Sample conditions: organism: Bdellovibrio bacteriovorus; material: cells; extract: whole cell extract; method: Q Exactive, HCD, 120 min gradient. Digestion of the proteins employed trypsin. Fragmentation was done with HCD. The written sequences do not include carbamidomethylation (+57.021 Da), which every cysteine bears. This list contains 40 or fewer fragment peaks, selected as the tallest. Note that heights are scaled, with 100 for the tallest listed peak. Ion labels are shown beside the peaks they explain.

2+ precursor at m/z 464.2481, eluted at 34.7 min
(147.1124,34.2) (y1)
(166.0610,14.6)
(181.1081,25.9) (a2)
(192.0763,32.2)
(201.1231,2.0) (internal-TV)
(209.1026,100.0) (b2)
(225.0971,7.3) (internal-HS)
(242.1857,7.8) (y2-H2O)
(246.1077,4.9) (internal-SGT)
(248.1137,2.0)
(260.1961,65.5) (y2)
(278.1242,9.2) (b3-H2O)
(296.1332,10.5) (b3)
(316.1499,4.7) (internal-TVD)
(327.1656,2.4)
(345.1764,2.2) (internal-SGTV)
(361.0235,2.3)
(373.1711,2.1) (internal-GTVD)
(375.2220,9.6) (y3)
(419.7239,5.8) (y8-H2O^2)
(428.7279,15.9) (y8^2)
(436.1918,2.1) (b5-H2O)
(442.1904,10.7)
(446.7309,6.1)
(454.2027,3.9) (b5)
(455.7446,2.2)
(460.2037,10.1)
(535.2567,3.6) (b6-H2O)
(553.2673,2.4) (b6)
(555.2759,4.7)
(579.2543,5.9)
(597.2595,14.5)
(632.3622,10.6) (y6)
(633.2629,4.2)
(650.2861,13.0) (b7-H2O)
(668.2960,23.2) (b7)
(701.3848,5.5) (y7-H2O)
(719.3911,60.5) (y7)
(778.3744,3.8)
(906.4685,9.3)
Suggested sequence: AHSGTVDLK (very high, 99%)
Modified residues: none
Chemical formula: C39H66N12O14
Explained intensity: 78%
Bonds covered: 7 of 8